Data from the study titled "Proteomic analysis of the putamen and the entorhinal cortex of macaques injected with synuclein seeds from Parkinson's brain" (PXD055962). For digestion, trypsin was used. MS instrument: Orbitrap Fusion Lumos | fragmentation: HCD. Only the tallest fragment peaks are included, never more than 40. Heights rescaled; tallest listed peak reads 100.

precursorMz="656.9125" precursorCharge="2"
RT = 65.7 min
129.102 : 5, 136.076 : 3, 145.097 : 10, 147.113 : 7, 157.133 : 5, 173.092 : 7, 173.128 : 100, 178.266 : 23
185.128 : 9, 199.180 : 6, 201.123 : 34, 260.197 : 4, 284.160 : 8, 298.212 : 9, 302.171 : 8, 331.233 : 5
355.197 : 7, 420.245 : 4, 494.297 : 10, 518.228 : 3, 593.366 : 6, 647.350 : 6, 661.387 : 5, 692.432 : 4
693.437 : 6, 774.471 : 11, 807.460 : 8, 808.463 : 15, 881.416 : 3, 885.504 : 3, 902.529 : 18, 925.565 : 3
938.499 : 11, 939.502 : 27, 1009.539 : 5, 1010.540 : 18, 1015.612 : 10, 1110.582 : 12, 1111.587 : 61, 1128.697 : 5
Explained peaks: y1 (147.113), y4 (420.245), y6 (661.387), y7 (774.471), y8 (902.529), y9 (1015.612), y10 (1128.697), b2 (185.128), b3 (298.212), y1-H2O (129.102), y8-NH3 (885.504), a2 (157.133)
Likeliest peptide: LALIQLQISSVK
Confidence in the match: 0.99
Mods: none
Elemental formula: C60H109N15O17
Monoisotopic mass: 1311.8126 Da
Precursor mass error: -1.6 ppm
Backbone bonds with an ion: 7 of 11
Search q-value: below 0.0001
From protein: Omega-amidase NIT2 (A0A2I3M134)
Neutral mass: 1311.810 Da
Residues the ladder does not order: L1-A2, Q7-I8, S9-V11
Further peaks fit a co-eluting peptide: TVTAMDVVYALK (2+), giving b2 (201.123), y2 (260.197), b3 (302.171), y3 (331.233), y4 (494.297), y5 (593.366), y6 (692.432), y7 (807.460), y8 (938.499), y9 (1009.539), y10 (1110.582)